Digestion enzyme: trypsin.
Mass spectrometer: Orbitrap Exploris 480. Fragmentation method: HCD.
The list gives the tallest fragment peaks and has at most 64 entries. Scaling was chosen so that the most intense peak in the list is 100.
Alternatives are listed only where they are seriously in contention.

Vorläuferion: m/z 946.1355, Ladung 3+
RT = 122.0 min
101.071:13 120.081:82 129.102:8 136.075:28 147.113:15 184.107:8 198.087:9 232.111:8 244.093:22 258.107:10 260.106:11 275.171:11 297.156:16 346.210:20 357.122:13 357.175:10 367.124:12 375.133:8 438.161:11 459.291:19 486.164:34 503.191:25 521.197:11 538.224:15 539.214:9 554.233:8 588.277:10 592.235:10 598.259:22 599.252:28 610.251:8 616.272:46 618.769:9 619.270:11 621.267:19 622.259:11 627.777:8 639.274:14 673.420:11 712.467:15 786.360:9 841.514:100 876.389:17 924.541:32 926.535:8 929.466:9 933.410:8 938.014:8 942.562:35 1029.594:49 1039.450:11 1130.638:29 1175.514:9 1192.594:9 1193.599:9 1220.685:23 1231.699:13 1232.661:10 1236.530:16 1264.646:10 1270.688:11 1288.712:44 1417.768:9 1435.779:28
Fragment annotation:
101.071,a1
120.081,imm(F)
129.102,y1-H2O
136.075,imm(Y)
147.113,y1
232.111,a2
244.093,int NE
260.106,b2
275.171,y2
346.210,y3
357.122,b3-NH3
357.175,int NEL
375.133,int MNE
459.291,y4
486.164,b4-NH3
503.191,b4
588.277,a5
598.259,b5-H2O
599.252,b5-NH3
616.272,b5
639.274,int PYYNT
673.420,y6
841.514,y8
876.389,b7
924.541,y9-H2O
942.562,y9
1029.594,y10
1039.450,b8
1130.638,y11
1231.699,y12
1236.530,b10-H2O
1270.688,y13-H2O
1288.712,y13
1417.768,y14-H2O
1435.779,y14
Putative IDs:
* QMNELPYYNTFFGTTSTPATLLAQK - 99%
Modified residues: none | Formula: C129H194N30O40S | Monoisotopic mass: 2835.3789 Da | Precursor error: +2.0 ppm | Matched intensity: 73% | Residues the ladder does not order: Q1-M2, N3-E4, P6-Y7, N9-F11, P18-A19, T20-L21